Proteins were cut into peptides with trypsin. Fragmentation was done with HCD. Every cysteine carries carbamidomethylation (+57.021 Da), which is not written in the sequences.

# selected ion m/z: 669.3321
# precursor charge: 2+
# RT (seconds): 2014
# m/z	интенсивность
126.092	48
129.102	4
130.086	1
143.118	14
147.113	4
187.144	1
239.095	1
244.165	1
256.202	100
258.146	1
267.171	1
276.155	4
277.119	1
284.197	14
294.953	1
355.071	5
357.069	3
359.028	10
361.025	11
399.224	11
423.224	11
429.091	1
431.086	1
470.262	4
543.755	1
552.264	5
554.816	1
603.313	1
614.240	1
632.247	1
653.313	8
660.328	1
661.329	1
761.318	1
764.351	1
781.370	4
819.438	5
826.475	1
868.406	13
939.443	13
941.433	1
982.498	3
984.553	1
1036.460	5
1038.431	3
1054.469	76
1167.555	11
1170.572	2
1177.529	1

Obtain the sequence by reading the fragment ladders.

Neutral precursor mass: 1336.650 Da, from m/z 669.3321 at charge 2+.

y ladder as read from the C-terminus, with water plus a proton (19.018) as the base:
y1 147.113: +128.095 = K
y2 276.155: +129.042 = E
y3 423.224: +147.069 = F
y4 552.264: +129.040 = E
y5 653.313: +101.049 = T
y6 781.370: +128.057 = Q
y7 868.406: +87.036 = S
y8 939.443: +71.037 = A
y9 1054.469: +115.026 = D
y10 1167.555: +113.086 = L/I
Spacing between the final y ion and MH+: 170.10 = a mass that would fit A + V, or G + L/I

Beginning at a proton (1.007), read the b ions from the N-terminus:
b? 284.197: +283.190 = unidentified residues
b? 399.224: +115.027 = D
b? 470.262: +71.038 = A

Reading, N- to C-terminus: [170.10]LDASQTEFEK (unresolved stretches are given as masses). L = Leu or Ile.

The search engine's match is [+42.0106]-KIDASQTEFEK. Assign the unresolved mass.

Gap 170.10 -> [+42.0106]-K (170.106)
Total: 1336.651 Da calculated, 1336.650 Da from the precursor.

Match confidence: 85%
Alternative assignments: K[+42.0106]IDASQTEFEK (confidence 10%)
Labelled peaks under the best match: 129.102 y1-18, 130.086 y1-17, 143.118 a1, 147.113 y1, 256.202 a2, 258.146 y2-18, 267.171 b2-17, 276.155 y2, 277.119 internal EF, 284.197 b2, 399.224 b3, 423.224 y3, 470.262 b4, 552.264 y4, 653.313 y5, 660.328 prec-18^2, 764.351 y6-17, 781.370 y6, 868.406 y7, 939.443 y8, 1036.460 y9-18, 1054.469 y9, 1167.555 y10